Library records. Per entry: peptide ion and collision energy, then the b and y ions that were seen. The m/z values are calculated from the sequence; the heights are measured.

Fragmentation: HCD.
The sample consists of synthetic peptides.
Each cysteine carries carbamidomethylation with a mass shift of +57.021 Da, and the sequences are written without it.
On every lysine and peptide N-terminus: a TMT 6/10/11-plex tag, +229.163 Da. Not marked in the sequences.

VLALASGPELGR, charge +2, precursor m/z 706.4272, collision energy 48
175.119=50 [y1+]
232.140=15 [y2+]
329.239=100 [b1+]
345.224=42 [y3+]
442.323=68 [b2+]
474.267=1 [y4+]
513.360=88 [b3+]
571.320=12 [y5+]
626.444=46 [b4+]
628.341=10 [y6+]
697.481=18 [b5+]
715.373=10 [y7+]
784.513=8 [b6+]
786.410=10 [y8+]
841.534=11 [b7+]
899.495=7 [y9+]
970.532=8 [y10+]
1067.630=2 [b9+]
1083.616=8 [y11+]

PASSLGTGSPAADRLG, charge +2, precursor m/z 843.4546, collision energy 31
189.123=3 [y2+]
327.223=3 [b1+]
345.224=100 [y3+]
398.260=35 [b2+]
460.251=5 [y4+]
485.292=24 [b3+]
531.289=4 [y5+]
572.324=30 [b4+]
602.326=3 [y6+]
685.408=29 [b5+]
699.378=22 [y7+]
742.430=17 [b6+]
749.397=55 [b14++]
786.410=6 [y8+]
805.939=17 [b15++]
900.499=11 [b8+]
944.480=9 [y10+]
987.531=40 [b9+]
1001.501=33 [y11+]
1114.585=12 [y12+]
1155.621=7 [b11+]
1201.617=15 [y13+]
1226.658=6 [b12+]
1288.649=20 [y14+]
1341.685=25 [b13+]
1359.686=11 [y15+]

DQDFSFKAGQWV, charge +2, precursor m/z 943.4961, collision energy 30
304.166=6 [y2+]
345.197=39 [b1+]
432.224=1 [y3+]
473.256=11 [b2+]
588.283=70 [b3+]
649.858=7 [y9++]
663.858=38 [b7++]
699.377=35 [b8++]
707.372=2 [y10++]
727.888=24 [b9++]
735.351=11 [b4+]
791.917=100 [b10++]
822.383=11 [b5+]
884.957=50 [b11++]
917.541=12 [y6+]
969.452=9 [b6+]
1064.609=6 [y7+]
1151.641=10 [y8+]
1298.709=22 [y9+]
1326.709=3 [b7+]
1397.747=4 [b8+]
1454.768=2 [b9+]
1541.795=6 [y11+]

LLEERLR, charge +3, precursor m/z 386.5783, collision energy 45
175.119=96 [y1+]
222.656=17 [y3++]
287.177=20 [y4++]
288.203=45 [y2+]
343.254=100 [b1+]
351.698=2 [y5++]
408.240=6 [y6++]
444.304=1 [y3+]
456.338=23 [b2+]
573.347=2 [y4+]
585.381=7 [b3+]
702.389=2 [y5+]
714.424=2 [b4+]
815.473=2 [y6+]

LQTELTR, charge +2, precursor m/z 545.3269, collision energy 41
175.119=100 [y1+]
276.167=10 [y2+]
343.254=32 [b1+]
389.251=23 [y3+]
471.313=29 [b2+]
518.293=6 [y4+]
572.361=29 [b3+]
619.341=10 [y5+]
701.403=66 [b4+]
747.400=18 [y6+]
814.487=21 [b5+]

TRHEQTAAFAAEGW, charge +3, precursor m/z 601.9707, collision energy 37
205.097=57 [y1+]
262.119=58 [y2+]
312.693=1 [b3++]
377.214=4 [b4++]
391.161=1 [y3+]
441.243=4 [b5++]
487.319=2 [b2+]
491.767=10 [b6++]
527.286=39 [b7++]
562.804=100 [b8++]
636.338=72 [b9++]
671.857=65 [b10++]
707.375=23 [b11++]
771.897=8 [b12++]
800.407=4 [b13++]
1124.601=3 [b8+]